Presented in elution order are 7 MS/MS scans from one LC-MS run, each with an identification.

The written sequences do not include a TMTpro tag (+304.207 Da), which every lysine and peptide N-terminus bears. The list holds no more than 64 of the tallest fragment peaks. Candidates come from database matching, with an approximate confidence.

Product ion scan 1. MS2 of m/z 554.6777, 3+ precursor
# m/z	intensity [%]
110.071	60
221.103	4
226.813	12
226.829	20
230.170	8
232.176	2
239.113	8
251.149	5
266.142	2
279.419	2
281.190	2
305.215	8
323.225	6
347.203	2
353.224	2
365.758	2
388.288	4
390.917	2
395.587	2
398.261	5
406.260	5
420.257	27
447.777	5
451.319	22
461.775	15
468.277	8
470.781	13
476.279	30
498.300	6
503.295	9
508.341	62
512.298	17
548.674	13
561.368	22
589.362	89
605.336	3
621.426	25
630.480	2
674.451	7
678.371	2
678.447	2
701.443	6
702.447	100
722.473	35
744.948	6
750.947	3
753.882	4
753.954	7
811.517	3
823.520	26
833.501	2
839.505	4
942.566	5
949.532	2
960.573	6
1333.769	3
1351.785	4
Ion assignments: 451.32 y1; 508.34 y2; 621.43 y3; 722.47 y4; 823.52 y5; 960.57 y6; 476.28 b2; 589.36 b3; 702.45 b4; 839.51 b5; 420.26 b5++; 470.78 b6++; 353.22 y4-NH3++; 942.57 y6-H2O; 461.78 b6-H2O++; 512.30 b7-H2O++; 561.37 a3; 674.45 a4; 548.67 precursor-H2O+++; 221.10 int HT-H2O; 239.11 int HT; 251.15 int IH; 110.07 H immonium; 305.22 whole tag
What it could be:
#1 NGIIHTTIGK, 0.99

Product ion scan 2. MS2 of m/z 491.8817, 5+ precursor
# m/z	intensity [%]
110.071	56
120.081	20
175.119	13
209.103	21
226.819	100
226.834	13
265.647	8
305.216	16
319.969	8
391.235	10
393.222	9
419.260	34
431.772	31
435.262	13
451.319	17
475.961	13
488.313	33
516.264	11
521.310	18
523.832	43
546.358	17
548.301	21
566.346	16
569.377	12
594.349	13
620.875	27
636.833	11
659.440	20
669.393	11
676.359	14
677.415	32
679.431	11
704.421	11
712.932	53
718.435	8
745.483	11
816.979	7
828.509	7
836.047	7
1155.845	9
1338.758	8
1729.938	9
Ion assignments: 175.12 y1; 569.38 y5; 431.77 y7++; 488.31 y8++; 523.83 y9++; 620.88 y11++; 677.42 y12++; 712.93 y13++; 521.31 y14+++; 816.98 y15++; 419.26 b1; 548.30 b2; 676.36 b3; 516.26 b6++; 636.83 b9++; 704.42 y13-NH3++; 209.10 int AH; 393.22 int AHAL; 110.07 H immonium; 120.08 F immonium; 305.22 whole tag
What it could be:
#1 NEQFAHALGHALHRPAILR, 0.99

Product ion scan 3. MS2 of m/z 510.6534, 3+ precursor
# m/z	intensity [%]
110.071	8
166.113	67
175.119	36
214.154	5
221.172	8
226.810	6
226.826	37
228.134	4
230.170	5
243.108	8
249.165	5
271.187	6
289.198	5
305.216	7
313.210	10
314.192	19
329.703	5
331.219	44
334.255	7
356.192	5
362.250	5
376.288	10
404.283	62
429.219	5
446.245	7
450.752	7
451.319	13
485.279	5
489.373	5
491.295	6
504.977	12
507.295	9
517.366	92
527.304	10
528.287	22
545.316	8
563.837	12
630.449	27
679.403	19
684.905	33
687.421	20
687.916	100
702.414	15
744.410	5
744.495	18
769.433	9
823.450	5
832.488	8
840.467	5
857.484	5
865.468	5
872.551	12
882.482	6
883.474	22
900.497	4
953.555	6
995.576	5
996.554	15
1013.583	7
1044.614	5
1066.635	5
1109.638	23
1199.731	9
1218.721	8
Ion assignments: 175.12 y1; 331.22 y2; 166.11 y2++; 446.25 y3; 545.32 y4; 329.70 y5++; 900.50 y7; 450.75 y7++; 1013.58 y8; 507.30 y8++; 563.84 y9++; 404.28 b1; 517.37 b2; 630.45 b3; 744.50 b4; 872.55 b5; 1199.73 b8; 313.21 y2-H2O; 314.19 y2-NH3; 429.22 y3-NH3; 527.30 y4-H2O; 528.29 y4-NH3; 769.43 y6-NH3; 882.48 y7-H2O; 883.47 y7-NH3; 995.58 y8-H2O; 996.55 y8-NH3; 1109.64 y9-NH3; 376.29 a1; 489.37 a2; 504.98 precursor-NH3+++; 228.13 int IN; 243.11 int NQ; 356.19 int INQ; 305.22 whole tag
What it could be:
#1 VIINQIVDRR, 0.99

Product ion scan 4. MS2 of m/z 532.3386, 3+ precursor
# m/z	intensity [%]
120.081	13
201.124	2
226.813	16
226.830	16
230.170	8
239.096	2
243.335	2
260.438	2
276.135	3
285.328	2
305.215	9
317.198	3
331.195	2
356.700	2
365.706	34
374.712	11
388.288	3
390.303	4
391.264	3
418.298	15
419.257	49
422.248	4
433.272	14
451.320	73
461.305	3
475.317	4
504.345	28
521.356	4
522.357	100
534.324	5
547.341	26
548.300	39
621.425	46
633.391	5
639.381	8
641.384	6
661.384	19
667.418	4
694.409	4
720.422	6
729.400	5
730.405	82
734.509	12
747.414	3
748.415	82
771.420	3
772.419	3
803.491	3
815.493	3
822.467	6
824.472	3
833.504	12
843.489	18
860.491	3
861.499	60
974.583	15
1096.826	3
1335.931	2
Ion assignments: 451.32 y1; 522.36 y2; 621.43 y3; 734.51 y4; 433.27 b1; 548.30 b2; 661.38 b3; 748.42 b4; 861.50 b5; 974.58 b6; 504.35 y2-H2O; 730.41 b4-H2O; 843.49 b5-H2O; 633.39 a3; 720.42 a4; 833.50 a5; 201.12 int LS; 305.22 whole tag
What it could be:
#1 QDLSLLVAK, 0.99

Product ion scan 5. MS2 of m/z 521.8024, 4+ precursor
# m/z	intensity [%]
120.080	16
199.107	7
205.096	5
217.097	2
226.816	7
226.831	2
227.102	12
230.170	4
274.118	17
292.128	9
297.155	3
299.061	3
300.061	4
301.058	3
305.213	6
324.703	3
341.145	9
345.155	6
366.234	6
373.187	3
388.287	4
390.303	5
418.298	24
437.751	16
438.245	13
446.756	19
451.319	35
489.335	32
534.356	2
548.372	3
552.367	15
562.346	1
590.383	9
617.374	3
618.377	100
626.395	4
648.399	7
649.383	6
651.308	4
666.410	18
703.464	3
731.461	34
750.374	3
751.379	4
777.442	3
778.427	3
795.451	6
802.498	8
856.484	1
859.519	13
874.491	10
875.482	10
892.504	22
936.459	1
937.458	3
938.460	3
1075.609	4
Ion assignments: 451.32 y1; 552.37 y2; 666.41 y3; 795.45 y4; 892.50 y5; 446.76 y5++; 418.30 b1; 489.34 b2; 618.38 b3; 731.46 b4; 802.50 b5; 859.52 b6; 534.36 y2-H2O; 648.40 y3-H2O; 649.38 y3-NH3; 324.70 y3-H2O++; 777.44 y4-H2O; 778.43 y4-NH3; 874.49 y5-H2O; 875.48 y5-NH3; 437.75 y5-H2O++; 438.25 y5-NH3++; 1075.61 b8-H2O; 390.30 a1; 590.38 a3; 703.46 a4; 199.11 int PE-CO; 205.10 int GF; 227.10 int PE; 274.12 int GFS-H2O; 292.13 int GFS; 341.15 int PEN; 120.08 F immonium; 305.21 whole tag
What it could be:
#1 IAELAGFSVPENTK, 0.99
Probable second peptide in the scan: LAHWVEEFAR, 3+, precursor 521.29. Ions: 626.40 b3; 651.31 y5; 750.37 y6; 936.46 y7

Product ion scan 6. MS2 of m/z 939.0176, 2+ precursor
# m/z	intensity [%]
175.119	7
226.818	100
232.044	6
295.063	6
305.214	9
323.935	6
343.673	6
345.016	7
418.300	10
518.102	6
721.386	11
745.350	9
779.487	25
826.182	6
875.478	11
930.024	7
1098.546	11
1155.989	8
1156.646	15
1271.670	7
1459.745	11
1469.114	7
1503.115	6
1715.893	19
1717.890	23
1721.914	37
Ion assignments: 175.12 y1; 779.49 y6; 1156.65 y9; 1271.67 y10; 1459.75 y12; 418.30 b1; 721.39 b4; 1098.55 b7; 930.02 precursor-H2O++; 305.21 whole tag
What it could be:
#1 LGMDYVDILQIHR, 0.90

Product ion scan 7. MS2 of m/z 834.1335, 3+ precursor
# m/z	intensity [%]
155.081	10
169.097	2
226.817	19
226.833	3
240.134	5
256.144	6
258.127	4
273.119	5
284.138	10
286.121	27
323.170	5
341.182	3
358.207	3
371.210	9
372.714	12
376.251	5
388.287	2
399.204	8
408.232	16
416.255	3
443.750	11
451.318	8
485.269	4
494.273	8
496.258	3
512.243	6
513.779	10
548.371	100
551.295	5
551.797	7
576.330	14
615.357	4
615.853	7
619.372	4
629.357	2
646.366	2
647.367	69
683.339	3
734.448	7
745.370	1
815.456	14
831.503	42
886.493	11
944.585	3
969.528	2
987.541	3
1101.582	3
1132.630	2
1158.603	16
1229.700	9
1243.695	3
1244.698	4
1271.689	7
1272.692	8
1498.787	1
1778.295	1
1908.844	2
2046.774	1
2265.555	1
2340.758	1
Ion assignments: 451.32 y1; 548.37 y2; 734.45 y3; 831.50 y4; 416.26 y4++; 944.59 y5; 1229.70 y8; 615.36 y8++; 376.25 b1; 576.33 b3; 647.37 b4; 815.46 b6; 886.49 b7; 987.54 b8; 1101.58 b10; 1158.60 b11; 1271.69 b12; 629.36 b4-H2O; 969.53 b8-H2O; 619.37 a4; 1243.70 a12; 155.08 int PG; 169.10 int AP; 240.13 int AAP; 256.14 int PW-CO; 273.12 int TGGG; 284.14 int PW; 286.12 int PGM; 341.18 int PAAT; 399.20 int IPGM; 494.27 int LPWP; 496.26 int PGMLP; 1244.70 a12 13C; 1272.69 b12 13C
What it could be:
#1 AEAAPAATGGGIPGMLPWPK, 0.99

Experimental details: Protein cleavage by trypsin. What were the spectra measured on? Orbitrap Fusion Lumos.